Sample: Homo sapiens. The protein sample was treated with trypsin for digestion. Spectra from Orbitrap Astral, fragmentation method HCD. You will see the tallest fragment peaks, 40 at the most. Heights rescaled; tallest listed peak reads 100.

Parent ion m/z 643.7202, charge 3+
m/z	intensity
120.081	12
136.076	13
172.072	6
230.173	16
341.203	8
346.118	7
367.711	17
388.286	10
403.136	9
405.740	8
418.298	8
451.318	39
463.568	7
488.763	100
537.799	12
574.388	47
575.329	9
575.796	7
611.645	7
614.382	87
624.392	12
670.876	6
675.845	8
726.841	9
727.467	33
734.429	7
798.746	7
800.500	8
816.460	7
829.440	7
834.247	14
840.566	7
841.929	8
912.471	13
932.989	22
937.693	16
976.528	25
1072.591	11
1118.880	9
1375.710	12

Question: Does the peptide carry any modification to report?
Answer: Yes. The peptide carries the following: a TMTpro tag on the N-terminus, carbamidomethylation on C4 and a TMTpro tag on K12.

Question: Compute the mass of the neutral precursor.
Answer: In daltons, 1928.139, from (m/z − 1.00728) × 3.

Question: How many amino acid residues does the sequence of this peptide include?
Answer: Number of residues: 12.

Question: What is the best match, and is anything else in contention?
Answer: (+304.21)-LGVC(+57.02)ANGLLIYK(+304.21)
Conf.: 99%
Other possibilities: none in contention

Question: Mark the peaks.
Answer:
imm(Y)	136.08
internal-NG	172.07
internal-C(+57.02)AN	346.12
internal-C(+57.02)ANG	403.14
b1	418.30
y1	451.32
b3	574.39
y2	614.38
y3	727.47
b4	734.43
y4	840.57
b7	976.53
b8-NH3	1072.59

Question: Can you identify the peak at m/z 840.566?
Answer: m/z 840.566: y4, the last 4 residues (LIYK), charge 1+.